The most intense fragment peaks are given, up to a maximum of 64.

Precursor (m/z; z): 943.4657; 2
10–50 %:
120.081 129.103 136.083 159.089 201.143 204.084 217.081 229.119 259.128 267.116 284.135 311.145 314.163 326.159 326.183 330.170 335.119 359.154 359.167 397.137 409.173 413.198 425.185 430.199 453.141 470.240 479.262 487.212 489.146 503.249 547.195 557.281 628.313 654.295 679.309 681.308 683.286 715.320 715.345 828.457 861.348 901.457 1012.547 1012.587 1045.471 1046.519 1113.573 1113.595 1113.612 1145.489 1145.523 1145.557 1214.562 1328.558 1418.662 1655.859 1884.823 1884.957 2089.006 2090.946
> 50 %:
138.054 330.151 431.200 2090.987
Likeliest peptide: EDLDNWTALISASKEGH (confidence 0.90)
Molecular formula: C81H124N22O30
Calculated monoisotopic mass: 1884.8854 Da
Error: +16.7 ppm
Explained intensity: 14%
Organism: Homo sapiens
Order not shown by the fragments: E1-W6, A8-I10, K14-H17
Matched peaks: 159.089 -> imm W, 217.081 -> a2, 330.170 -> a3, 470.240 -> y4, 557.281 -> y5, 628.313 -> y6, 715.345 -> y7, 1012.547 -> y10, 1113.595 -> y11

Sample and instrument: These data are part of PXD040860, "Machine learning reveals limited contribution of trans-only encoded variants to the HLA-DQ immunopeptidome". The sample comes from Homo sapiens. Experimental condition: run type: fraction series; strain: IHW09060; material: HLA-homozygous B lymphoblastoid cells; medium: RPMI with 15% fetal bovine serum and sodium pyruvate; extract: HLA-DQ-bound peptides (SPVL3 antibody affinity eluate); fraction: RP-HPLC fraction 23. These are peptides measured without any protease digest. Acquisition was done on TripleTOF 5600.